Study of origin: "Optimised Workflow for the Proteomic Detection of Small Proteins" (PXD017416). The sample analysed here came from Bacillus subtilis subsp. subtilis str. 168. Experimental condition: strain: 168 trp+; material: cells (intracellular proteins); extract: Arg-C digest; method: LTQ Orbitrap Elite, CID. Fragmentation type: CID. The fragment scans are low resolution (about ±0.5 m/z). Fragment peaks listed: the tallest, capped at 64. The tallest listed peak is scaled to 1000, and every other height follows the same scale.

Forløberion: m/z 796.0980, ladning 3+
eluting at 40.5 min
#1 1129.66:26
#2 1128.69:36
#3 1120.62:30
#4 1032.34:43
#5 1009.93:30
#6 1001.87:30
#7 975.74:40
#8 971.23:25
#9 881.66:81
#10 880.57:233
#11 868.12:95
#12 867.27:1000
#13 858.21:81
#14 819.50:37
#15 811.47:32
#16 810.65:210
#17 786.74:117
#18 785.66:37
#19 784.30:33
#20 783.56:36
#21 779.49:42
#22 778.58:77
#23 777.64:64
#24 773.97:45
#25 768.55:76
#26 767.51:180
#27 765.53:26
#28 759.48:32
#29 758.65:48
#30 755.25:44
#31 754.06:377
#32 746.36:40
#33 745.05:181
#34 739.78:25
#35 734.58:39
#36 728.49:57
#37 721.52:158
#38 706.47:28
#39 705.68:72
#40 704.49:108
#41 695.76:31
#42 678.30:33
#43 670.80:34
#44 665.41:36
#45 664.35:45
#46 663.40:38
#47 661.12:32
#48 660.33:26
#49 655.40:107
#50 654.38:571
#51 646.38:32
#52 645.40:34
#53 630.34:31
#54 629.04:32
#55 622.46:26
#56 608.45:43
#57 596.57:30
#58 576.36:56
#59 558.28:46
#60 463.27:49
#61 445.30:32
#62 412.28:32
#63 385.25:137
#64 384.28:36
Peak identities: y3 +PLR = 385.25 | y6 +PGD = 654.38 | y7 +L = 767.51 | y8 +L = 880.57 | y19 2+ = 975.74 | b11 = 1120.62 | b14 2+ +ADT = 704.49 | b15 2+ +V = 754.06 | b16 2+ +L = 810.65 | b17 2+ +L = 867.27 | b15-H2O 2+ = 745.05 | b17-H2O 2+ = 858.21 | y6 13C = 655.40 | y7 13C = 768.55 | y8 13C = 881.66
Putative IDs:
1) SVHIGAEKGQIADTVLLPGDPLR (probable)
PTMs: none
Chemical formula: C105H176N30O33
Theoretical neutral mass: 2385.3016 Da
Bond coverage: 7 of 22
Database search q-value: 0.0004
Protein match: Purine nucleoside phosphorylase DeoD-type (deoD, O34925)
Protein's organism: Bacillus subtilis